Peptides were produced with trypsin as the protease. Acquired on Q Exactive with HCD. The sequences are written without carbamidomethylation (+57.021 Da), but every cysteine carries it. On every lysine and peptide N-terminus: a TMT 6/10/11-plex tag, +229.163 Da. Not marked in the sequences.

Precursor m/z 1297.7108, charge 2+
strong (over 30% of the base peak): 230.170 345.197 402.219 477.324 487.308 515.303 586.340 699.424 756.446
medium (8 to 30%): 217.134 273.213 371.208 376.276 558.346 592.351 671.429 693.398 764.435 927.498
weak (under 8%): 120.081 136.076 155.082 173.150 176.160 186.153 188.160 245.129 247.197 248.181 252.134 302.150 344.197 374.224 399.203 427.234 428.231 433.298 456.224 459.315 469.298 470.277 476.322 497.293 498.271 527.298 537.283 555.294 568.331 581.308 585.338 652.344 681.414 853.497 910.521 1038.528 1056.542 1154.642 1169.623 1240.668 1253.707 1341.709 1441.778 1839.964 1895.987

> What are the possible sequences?
DGLALGPGPFVTALEYATDTK
Confidence: 99%
Other contenders: none close

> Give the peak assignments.
120.08 [Imm-F]; 136.08 [Imm-Y]; 155.08 [internal GP]; 217.13 [internal PF-CO]; 230.17 [tag ion]; 245.13 [internal PF]; 252.13 [internal PGP]; 302.15 [internal GPF]; 344.20 [internal PFV]; 345.20 [b1]; 374.22 [a2]; 376.28 [y1]; 399.20 [internal PGPF]; 402.22 [b2]; 459.32 [y2-H2O]; 477.32 [y2]; 487.31 [a3]; 497.29 [b3-H2O]; 498.27 [internal PGPFV]; 515.30 [b3]; 558.35 [a4]; 568.33 [b4-H2O]; 586.34 [b4]; 592.35 [y3]; 671.43 [a5]; 681.41 [b5-H2O]; 693.40 [y4]; 699.42 [b5]; 756.45 [b6]; 764.44 [y5]; 853.50 [b7]; 910.52 [b8]; 927.50 [y6]; 1038.53 [y7-H2O]; 1056.54 [y7]; 1154.64 [b10]; 1169.62 [y8]; 1240.67 [y9]; 1253.71 [b11]; 1341.71 [y10]; 1895.99 [y16]

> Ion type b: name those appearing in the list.
b1, b2, b3, b4, b5, b6, b7, b8, b10 and b11.

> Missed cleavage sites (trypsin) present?
None.